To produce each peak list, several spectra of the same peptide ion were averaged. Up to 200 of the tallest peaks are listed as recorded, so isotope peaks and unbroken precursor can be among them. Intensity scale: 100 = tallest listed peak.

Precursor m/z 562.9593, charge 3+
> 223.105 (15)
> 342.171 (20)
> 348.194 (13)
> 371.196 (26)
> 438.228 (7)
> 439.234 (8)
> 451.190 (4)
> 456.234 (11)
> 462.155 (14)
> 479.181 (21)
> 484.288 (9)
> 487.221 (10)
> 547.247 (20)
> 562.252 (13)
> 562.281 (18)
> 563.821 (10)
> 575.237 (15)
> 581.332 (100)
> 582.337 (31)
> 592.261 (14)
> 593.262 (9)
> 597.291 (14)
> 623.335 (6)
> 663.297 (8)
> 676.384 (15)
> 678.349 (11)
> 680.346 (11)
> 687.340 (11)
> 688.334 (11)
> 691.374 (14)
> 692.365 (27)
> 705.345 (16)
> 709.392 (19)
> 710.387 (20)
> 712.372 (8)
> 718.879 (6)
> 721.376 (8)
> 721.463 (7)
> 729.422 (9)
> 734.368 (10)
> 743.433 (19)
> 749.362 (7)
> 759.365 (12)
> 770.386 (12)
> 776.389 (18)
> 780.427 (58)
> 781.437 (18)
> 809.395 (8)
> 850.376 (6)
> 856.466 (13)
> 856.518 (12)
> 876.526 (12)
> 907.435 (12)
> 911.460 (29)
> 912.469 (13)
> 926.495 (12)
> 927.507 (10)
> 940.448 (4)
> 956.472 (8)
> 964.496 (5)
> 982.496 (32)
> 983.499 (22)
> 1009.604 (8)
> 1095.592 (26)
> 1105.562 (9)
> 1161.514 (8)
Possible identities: {"SYNNILAMAQPLHSK": "almost certain, 99%"}
Elemental formula: C74H119N21O22S
Calculated monoisotopic mass: 1685.8559 Da
Explained intensity: 64%
Residues the ladder does not order: S1-Y2, H13-K15
Ions assigned: a2 at 223.105, NNI internal at 342.171, PLH internal at 348.194, y3 at 371.196, a4 at 451.190, y8++ at 456.234, b4-NH3 at 462.155, b4 at 479.181, y4 at 484.288, b5-NH3 at 575.237, y5 at 581.332, y5 M+1 at 582.337, b5 at 592.261, b5 M+1 at 593.262, b6-H2O at 687.340, b6-NH3 at 688.334, y6-H2O at 691.374, y6-NH3 at 692.365, b6 at 705.345, y6 at 709.392, y13++ at 718.879, b7-NH3 at 759.365, b7 at 776.389, y7 at 780.427, y7 M+1 at 781.437, b8 at 907.435, y8 at 911.460, y8 M+1 at 912.469, y9-H2O at 964.496, y9 at 982.496, y9 M+1 at 983.499, y10 at 1095.592

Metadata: Sampled organism(s): Zea mays. Fragmentation type: CID.